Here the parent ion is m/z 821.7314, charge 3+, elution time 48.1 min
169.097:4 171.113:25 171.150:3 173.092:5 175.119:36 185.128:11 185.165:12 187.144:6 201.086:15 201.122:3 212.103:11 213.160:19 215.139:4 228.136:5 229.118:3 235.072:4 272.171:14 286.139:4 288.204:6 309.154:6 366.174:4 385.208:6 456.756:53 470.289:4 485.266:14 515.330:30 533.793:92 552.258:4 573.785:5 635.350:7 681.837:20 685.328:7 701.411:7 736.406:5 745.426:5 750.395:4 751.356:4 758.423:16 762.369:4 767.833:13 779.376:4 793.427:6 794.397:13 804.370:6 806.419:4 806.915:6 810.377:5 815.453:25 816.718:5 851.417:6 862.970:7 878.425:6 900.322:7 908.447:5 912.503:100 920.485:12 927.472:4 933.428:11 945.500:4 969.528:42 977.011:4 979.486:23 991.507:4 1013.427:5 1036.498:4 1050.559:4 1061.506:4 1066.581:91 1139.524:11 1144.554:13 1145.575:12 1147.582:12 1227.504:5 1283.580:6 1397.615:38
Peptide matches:
1. VAVDIHTDGAC[Carbamidomethyl]SGNPGPGGWGAVLR: 99%
PTMs: carbamidomethylation on C11
Molecular formula: C105H163N33O34S
Calculated mass: 2462.1761 Da
Mass error: -1.5 ppm
Intensity explained: 72%
Cleavages seen: 18 of 24
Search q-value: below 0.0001
Organism: Frankia alni
Precursor neutral mass: 2462.172 Da
Residues the ladder does not order: V1-A2, V3-D4, I5-H6, S12-G13, G21-V23
Fragment matches: 171.113 = b2, 175.119 = y1, 185.165 = internal VL-CO, 201.122 = internal DI-CO, 212.103 = internal NP, 213.160 = internal VL, 228.136 = internal GAV, 229.118 = internal DI, 286.139 = internal AVD, 288.204 = y2, 309.154 = internal PGPG, 366.174 = internal DIH, 385.208 = b4, 456.756 = y9²⁺, 485.266 = y10²⁺, 515.330 = y5, 533.793 = y11²⁺, 552.258 = internal PGPGGW, 635.350 = b6, 701.411 = y6, 736.406 = b7, 758.423 = y7, 767.833 = b16-NH3²⁺, 815.453 = y8, 851.417 = b8, 908.447 = b9, 912.503 = y9, 969.528 = y10, 979.486 = b10, 1066.581 = y11, 1139.524 = b11, 1283.580 = b13, 1397.615 = b14

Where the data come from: The sample was obtained from Frankia alni ACN14a. Proteolytic enzyme: trypsin. These spectra were measured on Q Exactive.